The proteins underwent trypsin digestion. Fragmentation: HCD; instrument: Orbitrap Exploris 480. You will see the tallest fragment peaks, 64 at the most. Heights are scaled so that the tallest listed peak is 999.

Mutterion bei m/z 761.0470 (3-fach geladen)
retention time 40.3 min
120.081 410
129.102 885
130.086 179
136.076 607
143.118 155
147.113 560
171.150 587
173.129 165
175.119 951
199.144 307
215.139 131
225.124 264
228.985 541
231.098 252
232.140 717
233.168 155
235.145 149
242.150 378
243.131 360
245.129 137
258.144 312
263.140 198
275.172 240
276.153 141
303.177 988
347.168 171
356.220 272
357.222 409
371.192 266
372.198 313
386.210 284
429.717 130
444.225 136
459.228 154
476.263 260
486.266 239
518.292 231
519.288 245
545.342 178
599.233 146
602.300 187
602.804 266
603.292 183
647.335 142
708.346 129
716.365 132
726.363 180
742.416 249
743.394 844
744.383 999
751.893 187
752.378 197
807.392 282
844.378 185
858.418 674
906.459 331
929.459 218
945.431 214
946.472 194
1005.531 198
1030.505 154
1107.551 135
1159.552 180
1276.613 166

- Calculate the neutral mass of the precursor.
  It is 2280.119 Da, since (m/z − 1.00728) × 3 gives that value.

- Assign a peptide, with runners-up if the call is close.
  VVYSDKDVVVM[Oxidation]TAPNEEELK
ID confidence: firm, 98%

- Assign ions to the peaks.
  129.10 is y1-H2O, 858.42 is y7, 136.08 is imm Y, 171.15 is a2, 147.11 is y1, 906.46 is b8, 199.14 is b2, 807.39 is b7, 518.29 is y4, 929.46 is y8, 1005.53 is b9, 752.38 is b14-NH3^2, 751.89 is b14-H2O^2, 1159.55 is y10-H2O, 130.09 is y1-NH3, 1276.61 is y11, 1030.51 is y9, 599.23 is int. PNEEE, 647.34 is y5, 429.72 is y7^2

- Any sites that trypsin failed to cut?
  Yes; the enzyme missed 1, after K6.

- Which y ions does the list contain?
  y1, y4, y5, y7, y8, y9 and y11.

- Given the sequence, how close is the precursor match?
  Calc. m/z 761.0471, error -0.2 ppm.

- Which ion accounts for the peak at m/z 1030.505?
  The peak at m/z 1030.505 is assigned to y9, which represents the last 9 residues (TAPNEEELK), charge 1+.